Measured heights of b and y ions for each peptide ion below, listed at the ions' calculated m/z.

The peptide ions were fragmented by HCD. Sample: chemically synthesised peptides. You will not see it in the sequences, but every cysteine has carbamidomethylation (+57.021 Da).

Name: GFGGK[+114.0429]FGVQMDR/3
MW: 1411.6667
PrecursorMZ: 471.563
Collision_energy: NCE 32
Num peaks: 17
175.119 44 y1
205.097 27 b2
262.119 5 b3
290.146 16 y2
421.186 49 y3
547.774 23 y8++
549.245 90 y4
561.278 12 b5
562.271 2 b10++
576.285 7 y9++
604.796 5 y10++
648.313 22 y5
705.335 100 y6
708.346 5 b6
765.368 9 b7
852.403 91 y7
1094.541 3 y8

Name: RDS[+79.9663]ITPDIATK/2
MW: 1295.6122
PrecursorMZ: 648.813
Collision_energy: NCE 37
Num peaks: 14
147.113 71 y1
248.160 100 y2
272.135 38 b2
319.198 52 y3
432.282 36 y4
439.134 3 b3
547.309 3 y5
552.218 2 b4
644.361 18 y6
653.265 17 b5
745.409 6 y7
865.345 99 b7
978.429 22 b8
1049.466 9 b9

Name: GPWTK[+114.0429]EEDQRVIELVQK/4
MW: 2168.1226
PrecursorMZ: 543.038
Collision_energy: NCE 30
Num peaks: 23
147.113 46 y1
155.081 42 b2
244.166 11 y4++
275.171 23 y2
341.161 18 b3
374.240 20 y3
442.208 14 b4
487.324 17 y4
556.843 100 y9++
576.648 18 y13+++
610.330 34 y14+++
614.356 67 y10++
616.366 24 y5
672.357 38 y15+++
678.878 83 y11++
684.346 14 b5
704.708 8 y16+++
720.847 13 b11++
729.451 27 y6
743.399 87 y12++
813.389 11 b6
864.468 16 y13++
914.992 13 y14++